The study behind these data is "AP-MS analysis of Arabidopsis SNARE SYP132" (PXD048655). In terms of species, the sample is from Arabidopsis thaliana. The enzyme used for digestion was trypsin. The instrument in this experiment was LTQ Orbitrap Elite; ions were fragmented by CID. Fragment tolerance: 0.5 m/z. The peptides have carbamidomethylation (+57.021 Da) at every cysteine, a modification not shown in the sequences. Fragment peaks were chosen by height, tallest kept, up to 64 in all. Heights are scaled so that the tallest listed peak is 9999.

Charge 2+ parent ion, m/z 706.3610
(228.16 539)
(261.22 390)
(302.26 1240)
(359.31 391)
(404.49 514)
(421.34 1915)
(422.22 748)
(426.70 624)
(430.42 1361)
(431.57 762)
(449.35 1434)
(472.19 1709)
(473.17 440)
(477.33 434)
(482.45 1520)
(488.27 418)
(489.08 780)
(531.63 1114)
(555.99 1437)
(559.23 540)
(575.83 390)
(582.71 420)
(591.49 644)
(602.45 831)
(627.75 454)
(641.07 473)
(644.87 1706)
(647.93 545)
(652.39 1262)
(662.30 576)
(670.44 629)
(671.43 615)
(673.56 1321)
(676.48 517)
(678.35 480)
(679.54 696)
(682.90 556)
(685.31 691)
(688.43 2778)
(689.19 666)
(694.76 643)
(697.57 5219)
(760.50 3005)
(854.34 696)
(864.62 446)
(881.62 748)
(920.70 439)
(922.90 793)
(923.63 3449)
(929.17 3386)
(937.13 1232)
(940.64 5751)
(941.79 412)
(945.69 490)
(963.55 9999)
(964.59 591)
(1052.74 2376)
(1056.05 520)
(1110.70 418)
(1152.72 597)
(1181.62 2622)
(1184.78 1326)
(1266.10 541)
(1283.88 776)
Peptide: MVEEYSAATGILK, probability 0.99
Modifications: none
Calculated mass: 1410.7065 Da
Error: +0.7 ppm
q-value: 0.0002
Neutral mass: 1410.707 Da
Order not fixed by the main ion series: G10-I11, L12-K13
Labelled peaks:
y4 430.42
y5 531.63
y11^2+ 591.49
y6 602.45
y12^2+ 641.07
b5 652.39
y7 673.56
prec-18^2+ 697.57
y8 760.50
b8 881.62
y9 923.63
y10 1052.74
b11 1152.72
y11 1181.62